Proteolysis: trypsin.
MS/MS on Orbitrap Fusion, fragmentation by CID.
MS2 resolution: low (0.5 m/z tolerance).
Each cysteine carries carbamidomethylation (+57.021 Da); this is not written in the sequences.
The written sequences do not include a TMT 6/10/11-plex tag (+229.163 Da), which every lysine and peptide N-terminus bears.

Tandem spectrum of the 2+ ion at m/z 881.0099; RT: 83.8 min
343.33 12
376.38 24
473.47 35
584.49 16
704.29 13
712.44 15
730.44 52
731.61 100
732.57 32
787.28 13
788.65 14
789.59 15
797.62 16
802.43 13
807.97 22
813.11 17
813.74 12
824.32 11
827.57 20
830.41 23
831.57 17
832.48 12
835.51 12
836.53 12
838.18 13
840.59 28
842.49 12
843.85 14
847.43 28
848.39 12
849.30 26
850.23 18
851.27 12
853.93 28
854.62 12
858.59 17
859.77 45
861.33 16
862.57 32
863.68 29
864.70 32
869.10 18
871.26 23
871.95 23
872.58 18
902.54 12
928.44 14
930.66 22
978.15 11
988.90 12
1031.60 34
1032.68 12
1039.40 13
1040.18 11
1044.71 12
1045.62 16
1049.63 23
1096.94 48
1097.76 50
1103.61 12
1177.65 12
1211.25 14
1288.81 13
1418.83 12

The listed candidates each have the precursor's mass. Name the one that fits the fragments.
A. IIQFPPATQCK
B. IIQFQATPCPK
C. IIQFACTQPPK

Chosen: B (IIQFQATPCPK). Matched fragment ions of the b and y series: 8 for A, 14 for B and 9 for C.

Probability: 0.99
Matched peaks: b1 343.33 | y1 376.38 | y2 473.47 | b3 584.49 | y4-H2O 712.44 | y4 730.44 | b4 731.61 | b4 iso1 732.57 | y5 831.57 | b5 859.77 | y6 902.54 | b6 930.66 | b7 1031.60 | b7 iso1 1032.68 | y8 1177.65 | b9 1288.81 | y10 1418.83